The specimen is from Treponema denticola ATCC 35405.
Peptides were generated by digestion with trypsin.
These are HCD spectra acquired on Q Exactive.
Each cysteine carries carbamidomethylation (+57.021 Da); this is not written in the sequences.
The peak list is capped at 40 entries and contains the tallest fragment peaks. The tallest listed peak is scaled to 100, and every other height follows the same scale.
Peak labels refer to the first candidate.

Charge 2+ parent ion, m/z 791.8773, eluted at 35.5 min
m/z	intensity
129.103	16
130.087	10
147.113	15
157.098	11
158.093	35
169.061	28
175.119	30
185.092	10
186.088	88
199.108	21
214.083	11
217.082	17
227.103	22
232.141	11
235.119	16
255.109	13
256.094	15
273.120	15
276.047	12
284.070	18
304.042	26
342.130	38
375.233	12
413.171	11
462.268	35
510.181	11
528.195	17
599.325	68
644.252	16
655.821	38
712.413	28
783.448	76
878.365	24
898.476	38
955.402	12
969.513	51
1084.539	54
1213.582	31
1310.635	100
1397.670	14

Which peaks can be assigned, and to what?
175.119: y1 | 375.233: y3 | 462.268: y4 | 599.325: y5 | 712.413: y6 | 783.448: y7 | 898.476: y8 | 969.513: y9 | 1084.539: y10 | 1213.582: y11 | 1310.635: y12 | 655.821: y12++ | 1397.670: y13 | 186.088: b2 | 273.120: b3 | 169.061: b2-NH3 | 255.109: b3-H2O | 256.094: b3-NH3 | 158.093: a2 | 157.098: internal-SP-CO | 185.092: internal-SP | 199.108: internal-PE-CO | 227.103: internal-PE | 342.130: internal-PED | 528.195: internal-PEDAD

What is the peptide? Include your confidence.
NASPEDADAIHSSIR
Probability correct: 0.99

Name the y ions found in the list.
y1, y3, y4, y5, y6, y7, y8, y9, y10, y11, y12 and y13.

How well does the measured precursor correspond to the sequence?
The m/z should be 791.8764 in theory, so the error is +1.1 ppm.

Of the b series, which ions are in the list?
b2 and b3.

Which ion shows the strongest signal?
The signal at m/z 1310.635 is annotated y12: the last 12 residues (PEDADAIHSSIR), charge 1+.